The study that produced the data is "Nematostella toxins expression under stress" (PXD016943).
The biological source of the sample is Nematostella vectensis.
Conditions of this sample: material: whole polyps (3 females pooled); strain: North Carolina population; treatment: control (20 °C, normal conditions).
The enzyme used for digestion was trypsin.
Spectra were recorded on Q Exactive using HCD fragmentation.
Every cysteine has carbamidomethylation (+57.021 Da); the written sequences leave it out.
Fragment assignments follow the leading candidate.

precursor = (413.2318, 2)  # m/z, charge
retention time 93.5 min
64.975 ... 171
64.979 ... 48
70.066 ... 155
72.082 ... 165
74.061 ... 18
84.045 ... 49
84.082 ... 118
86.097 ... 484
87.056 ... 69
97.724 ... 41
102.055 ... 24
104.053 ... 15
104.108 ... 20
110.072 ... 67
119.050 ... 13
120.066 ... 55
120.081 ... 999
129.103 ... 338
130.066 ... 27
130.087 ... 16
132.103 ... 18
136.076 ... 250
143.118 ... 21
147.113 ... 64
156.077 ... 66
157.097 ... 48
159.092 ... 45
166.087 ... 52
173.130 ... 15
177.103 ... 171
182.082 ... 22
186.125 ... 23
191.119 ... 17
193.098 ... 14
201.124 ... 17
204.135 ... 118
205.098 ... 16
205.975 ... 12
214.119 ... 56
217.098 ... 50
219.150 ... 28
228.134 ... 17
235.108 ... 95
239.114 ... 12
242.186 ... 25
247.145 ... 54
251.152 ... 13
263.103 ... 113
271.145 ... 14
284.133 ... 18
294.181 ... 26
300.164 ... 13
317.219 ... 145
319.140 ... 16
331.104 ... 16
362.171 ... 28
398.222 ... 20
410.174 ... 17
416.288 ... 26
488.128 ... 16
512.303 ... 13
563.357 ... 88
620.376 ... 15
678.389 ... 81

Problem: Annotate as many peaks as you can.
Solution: 72.082 = Imm-V, 84.082 = Imm-K-NH3, 86.097 = Imm-L/I, 120.081 = Imm-F, 129.103 = y1-H2O, 130.087 = y1-NH3, 147.113 = y1, 186.125 = y2-H2O, 204.135 = y2, 219.150 = int. FV-CO, 235.108 = a2, 247.145 = int. FV, 263.103 = b2, 317.219 = y3, 362.171 = int. DFV, 410.174 = b3, 416.288 = y4, 563.357 = y5, 678.389 = y6

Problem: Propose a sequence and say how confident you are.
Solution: FDFVLGK
Match confidence: high
Close rivals: none

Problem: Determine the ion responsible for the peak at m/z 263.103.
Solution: The peak at m/z 263.103 is assigned to b2, which represents the first 2 residues (FD), charge 1+.

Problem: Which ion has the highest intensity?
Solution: Peak m/z 120.081 -> Imm-F: the immonium ion of phenylalanine.

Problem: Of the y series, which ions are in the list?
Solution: y1, y2, y3, y4, y5 and y6.

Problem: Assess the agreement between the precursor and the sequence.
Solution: The theoretical value, m/z 413.2289, yields a relative error of +7.0 ppm.